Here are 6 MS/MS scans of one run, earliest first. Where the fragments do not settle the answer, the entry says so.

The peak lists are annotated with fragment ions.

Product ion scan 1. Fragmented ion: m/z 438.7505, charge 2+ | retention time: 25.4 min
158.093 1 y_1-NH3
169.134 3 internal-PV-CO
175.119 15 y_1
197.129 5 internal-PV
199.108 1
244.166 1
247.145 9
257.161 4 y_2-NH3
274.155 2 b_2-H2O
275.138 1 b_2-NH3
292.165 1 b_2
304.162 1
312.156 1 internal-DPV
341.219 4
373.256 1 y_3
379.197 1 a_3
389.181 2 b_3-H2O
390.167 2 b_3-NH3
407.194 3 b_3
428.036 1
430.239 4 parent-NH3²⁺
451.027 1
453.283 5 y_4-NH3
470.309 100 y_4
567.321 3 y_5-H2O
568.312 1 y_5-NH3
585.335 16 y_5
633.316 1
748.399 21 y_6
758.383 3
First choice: KYDPVVR - 0.99
Chemical formula: C40H65N11O11
Backbone bonds with an ion: 5 of 6

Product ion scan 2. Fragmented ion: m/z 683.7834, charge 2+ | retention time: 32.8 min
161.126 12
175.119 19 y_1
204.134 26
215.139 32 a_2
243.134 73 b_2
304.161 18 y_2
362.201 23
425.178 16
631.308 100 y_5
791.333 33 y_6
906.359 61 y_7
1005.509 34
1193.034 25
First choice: IEAM(+15.99)DC(+57.02)PTEER - 0.99
Chemical formula: C53H87N15O23S2
Backbone bonds with an ion: 6 of 10

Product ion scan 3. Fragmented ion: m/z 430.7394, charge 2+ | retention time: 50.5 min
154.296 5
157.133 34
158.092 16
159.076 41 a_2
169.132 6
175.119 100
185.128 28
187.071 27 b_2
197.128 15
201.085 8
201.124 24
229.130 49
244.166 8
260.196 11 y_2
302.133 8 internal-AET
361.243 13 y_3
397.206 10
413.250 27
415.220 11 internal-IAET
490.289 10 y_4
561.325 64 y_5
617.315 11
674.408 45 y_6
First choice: GEIAETLK - 0.99
Chemical formula: C37H65N9O14
Backbone bonds with an ion: 5 of 7

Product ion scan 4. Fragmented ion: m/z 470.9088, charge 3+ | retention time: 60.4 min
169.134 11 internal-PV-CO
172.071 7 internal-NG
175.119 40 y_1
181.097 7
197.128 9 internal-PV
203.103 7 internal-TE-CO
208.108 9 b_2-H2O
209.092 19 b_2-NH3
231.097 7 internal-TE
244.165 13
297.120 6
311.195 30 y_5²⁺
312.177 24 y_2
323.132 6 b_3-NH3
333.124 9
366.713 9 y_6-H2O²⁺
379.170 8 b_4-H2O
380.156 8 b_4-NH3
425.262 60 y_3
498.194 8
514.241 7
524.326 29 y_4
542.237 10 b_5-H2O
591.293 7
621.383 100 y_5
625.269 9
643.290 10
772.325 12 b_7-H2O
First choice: QPNGYTEPVLHR - 0.90
Chemical formula: C62H95N19O19
Backbone bonds with an ion: 5 of 11

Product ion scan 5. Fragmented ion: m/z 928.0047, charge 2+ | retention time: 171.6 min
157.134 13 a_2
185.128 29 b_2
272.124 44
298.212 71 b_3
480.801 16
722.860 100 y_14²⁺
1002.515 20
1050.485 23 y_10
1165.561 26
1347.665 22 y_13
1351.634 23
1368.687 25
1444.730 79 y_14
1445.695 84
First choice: IAILPPSLSDVAGFNQGR - 0.90
Chemical formula: C83H135N23O25
Backbone bonds with an ion: 5 of 17

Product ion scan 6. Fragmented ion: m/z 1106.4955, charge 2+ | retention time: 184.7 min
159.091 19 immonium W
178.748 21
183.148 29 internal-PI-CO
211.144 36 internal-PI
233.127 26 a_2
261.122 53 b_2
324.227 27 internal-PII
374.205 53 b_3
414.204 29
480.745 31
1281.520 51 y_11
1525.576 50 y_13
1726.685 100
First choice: YPIISIEDGMDESDWAGWK - 0.60

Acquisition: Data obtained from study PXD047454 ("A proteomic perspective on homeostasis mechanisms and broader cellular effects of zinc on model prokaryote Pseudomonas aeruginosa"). The specimen is from Pseudomonas aeruginosa PAO1. Sample conditions: material: cells; medium: M9 minimal medium; time: 16 h (mid-log phase). The proteins had been digested by trypsin. Spectra were acquired on Q Exactive.